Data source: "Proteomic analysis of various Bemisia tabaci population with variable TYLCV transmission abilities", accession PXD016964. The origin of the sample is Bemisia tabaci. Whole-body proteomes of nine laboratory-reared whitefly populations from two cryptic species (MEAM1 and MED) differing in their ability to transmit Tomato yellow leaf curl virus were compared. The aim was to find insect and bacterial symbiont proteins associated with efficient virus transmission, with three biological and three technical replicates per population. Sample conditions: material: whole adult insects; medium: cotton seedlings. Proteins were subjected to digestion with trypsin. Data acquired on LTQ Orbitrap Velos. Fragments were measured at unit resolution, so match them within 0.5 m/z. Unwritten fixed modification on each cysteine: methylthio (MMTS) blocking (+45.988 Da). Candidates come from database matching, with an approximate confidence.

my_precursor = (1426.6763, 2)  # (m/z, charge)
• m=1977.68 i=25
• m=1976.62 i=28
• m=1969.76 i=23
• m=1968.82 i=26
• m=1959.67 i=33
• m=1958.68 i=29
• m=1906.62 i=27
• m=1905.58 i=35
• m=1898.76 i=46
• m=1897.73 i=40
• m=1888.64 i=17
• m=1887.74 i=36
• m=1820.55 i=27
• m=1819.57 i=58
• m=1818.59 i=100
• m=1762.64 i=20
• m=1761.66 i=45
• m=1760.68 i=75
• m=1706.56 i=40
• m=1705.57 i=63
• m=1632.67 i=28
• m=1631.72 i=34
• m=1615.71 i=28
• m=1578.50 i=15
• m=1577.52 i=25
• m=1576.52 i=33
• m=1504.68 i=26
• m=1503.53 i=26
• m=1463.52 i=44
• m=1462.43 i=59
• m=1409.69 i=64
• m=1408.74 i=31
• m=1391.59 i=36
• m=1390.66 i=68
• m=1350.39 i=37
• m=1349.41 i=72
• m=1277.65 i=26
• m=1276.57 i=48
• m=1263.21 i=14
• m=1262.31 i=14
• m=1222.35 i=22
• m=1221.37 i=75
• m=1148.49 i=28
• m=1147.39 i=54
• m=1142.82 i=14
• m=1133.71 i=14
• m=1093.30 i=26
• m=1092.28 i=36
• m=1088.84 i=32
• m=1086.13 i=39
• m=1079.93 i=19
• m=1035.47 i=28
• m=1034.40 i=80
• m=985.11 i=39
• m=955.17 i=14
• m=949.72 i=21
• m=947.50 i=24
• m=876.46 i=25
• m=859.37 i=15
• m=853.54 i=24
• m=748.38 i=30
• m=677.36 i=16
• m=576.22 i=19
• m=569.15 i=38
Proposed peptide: (pyro)-QAEQELSDAHEQLNELSAQATSISAAK (prob. 0.99)
Modifications: cyclisation to pyroglutamate on the N-terminus | Theoretical neutral mass: 2851.3472 Da | Intensity explained: 87% | Source protein: Myosin heavy chain, muscle (BEMITA_LOCUS1370, A0A9P0A0Z4) | Organism: Bemisia tabaci | Stretches of unproven order: Q1-E5, S7-D8, S22-K27
Identified fragments:
569.15 b5
576.22 y6
677.36 y7
748.38 y8
853.54 b15 2+
859.37 y9-NH3
876.46 y9
947.50 y10
949.72 y18 2+
955.17 b9
985.11 y19 2+
1034.40 y11
1035.47 y11 isotope
1086.13 y21 2+
1092.28 b10
1093.30 b10 isotope
1142.82 y22 2+
1147.39 y12
1148.49 y12 isotope
1221.37 b11
1222.35 b11 isotope
1276.57 y13
1277.65 y13 isotope
1349.41 b12
1350.39 b12 isotope
1390.66 y14
1391.59 y14 isotope
1462.43 b13
1463.52 b13 isotope
1503.53 y15
1504.68 y15 isotope
1576.52 b14
1577.52 b14 isotope
1631.72 y16
1632.67 y16 isotope
1705.57 b15
1706.56 b15 isotope
1760.68 y17
1761.66 y17 isotope
1818.59 b16
1819.57 b16 isotope
1887.74 b17-H2O
1897.73 y18
1898.76 y18 isotope
1905.58 b17
1906.62 b17 isotope
1958.68 b18-H2O
1959.67 b18-H2O isotope
1968.82 y19
1969.76 y19 isotope
1976.62 b18
1977.68 b18 isotope